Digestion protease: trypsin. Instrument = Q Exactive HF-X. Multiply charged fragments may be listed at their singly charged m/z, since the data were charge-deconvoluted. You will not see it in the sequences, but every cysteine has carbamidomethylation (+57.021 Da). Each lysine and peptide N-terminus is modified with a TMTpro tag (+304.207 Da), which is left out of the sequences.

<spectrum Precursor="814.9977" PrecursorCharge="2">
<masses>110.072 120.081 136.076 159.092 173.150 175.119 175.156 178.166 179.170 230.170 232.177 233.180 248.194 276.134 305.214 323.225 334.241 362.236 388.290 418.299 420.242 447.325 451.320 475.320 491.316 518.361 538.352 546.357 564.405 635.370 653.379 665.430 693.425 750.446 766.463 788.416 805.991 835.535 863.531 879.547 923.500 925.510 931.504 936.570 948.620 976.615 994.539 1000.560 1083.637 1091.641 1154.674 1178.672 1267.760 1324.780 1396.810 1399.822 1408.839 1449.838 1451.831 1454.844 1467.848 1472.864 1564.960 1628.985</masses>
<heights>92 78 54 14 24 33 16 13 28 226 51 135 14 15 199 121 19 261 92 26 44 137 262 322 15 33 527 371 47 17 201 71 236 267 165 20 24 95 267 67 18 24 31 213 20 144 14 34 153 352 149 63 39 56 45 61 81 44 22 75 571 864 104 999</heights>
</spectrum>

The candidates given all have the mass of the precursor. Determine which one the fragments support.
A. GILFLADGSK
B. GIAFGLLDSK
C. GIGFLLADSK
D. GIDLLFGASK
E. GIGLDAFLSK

B, which is GIAFGLLDSK. Number of matched b and y ions: 8 for A, 18 for B, 10 for C, 8 for D and 8 for E.

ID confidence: confident, 99%
Annotated peaks:
- 120.081: imm F
- 276.134: int AFG
- 305.214: whole tag
- 334.241: a1
- 362.236: b1
- 447.325: a2
- 451.320: y1
- 475.320: b2
- 518.361: a3
- 538.352: y2
- 546.357: b3
- 635.370: y3-H2O
- 653.379: y3
- 665.430: a4
- 693.425: b4
- 750.446: b5
- 766.463: y4
- 805.991: precursor-H2O 2+
- 835.535: a6
- 863.531: b6
- 879.547: y5
- 936.570: y6
- 948.620: a7
- 976.615: b7
- 1083.637: y7
- 1091.641: b8
- 1154.674: y8
- 1178.672: b9
- 1267.760: y9
- 1628.985: precursor